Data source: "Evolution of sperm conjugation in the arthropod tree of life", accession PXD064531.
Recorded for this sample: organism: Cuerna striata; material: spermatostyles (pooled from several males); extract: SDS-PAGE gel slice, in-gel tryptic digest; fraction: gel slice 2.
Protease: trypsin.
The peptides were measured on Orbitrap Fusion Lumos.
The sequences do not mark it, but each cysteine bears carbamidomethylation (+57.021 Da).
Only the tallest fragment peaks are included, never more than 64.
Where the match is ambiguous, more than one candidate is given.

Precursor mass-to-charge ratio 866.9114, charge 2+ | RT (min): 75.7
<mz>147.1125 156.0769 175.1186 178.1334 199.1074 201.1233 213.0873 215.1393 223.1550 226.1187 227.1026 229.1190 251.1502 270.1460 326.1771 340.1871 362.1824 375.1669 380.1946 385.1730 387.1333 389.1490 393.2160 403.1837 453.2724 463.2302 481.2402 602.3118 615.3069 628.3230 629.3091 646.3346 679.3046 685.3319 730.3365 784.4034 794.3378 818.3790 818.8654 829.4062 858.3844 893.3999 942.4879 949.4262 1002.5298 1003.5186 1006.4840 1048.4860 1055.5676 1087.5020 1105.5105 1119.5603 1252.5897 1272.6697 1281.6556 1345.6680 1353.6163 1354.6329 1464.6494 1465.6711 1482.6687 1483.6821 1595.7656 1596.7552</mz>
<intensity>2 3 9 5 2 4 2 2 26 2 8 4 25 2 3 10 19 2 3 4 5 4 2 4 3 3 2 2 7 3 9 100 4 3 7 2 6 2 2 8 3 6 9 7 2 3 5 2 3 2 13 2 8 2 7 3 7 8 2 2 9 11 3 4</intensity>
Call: HLETFGVMGDPATAMR - 99%
Modifications: none
Calculated monoisotopic mass: 1731.8073 Da
Bonds covered: 10 of 15
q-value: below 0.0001
Protein: Tyrosinase copper-binding domain-containing protein (g.24547, A0A1B6ERM2)
Observed mass: 1731.808 Da
Stretches of unproven order: G9-D10, P11-M15
Peak assignments: 175.1186 (y1 +R); 646.3346 (y6); 818.3790 (y8 +GD); 949.4262 (y9 +M); 1048.4860 (y10 +V); 1105.5105 (y11 +G); 1252.5897 (y12 +F); 1353.6163 (y13 +T); 1482.6687 (y14 +E); 1595.7656 (y15 +L); 251.1502 (b2 +HL); 380.1946 (b3 +E); 481.2402 (b4 +T); 685.3319 (b6 +FG); 784.4034 (b7 +V); 1087.5020 (b10 +MGD); 628.3230 (y6-H2O); 629.3091 (y6-NH3); 1464.6494 (y14-H2O); 1465.6711 (y14-NH3); 362.1824 (b3-H2O); 463.2302 (b4-H2O); 223.1550 (a2); 858.3844 (precursor-NH3++); 213.0873 (int. DP); 270.1460 (int. PAT); 375.1669 (int. ATAM); 385.1730 (int. DPAT); 1483.6821 (y14 M+1); 1596.7552 (y15 M+1)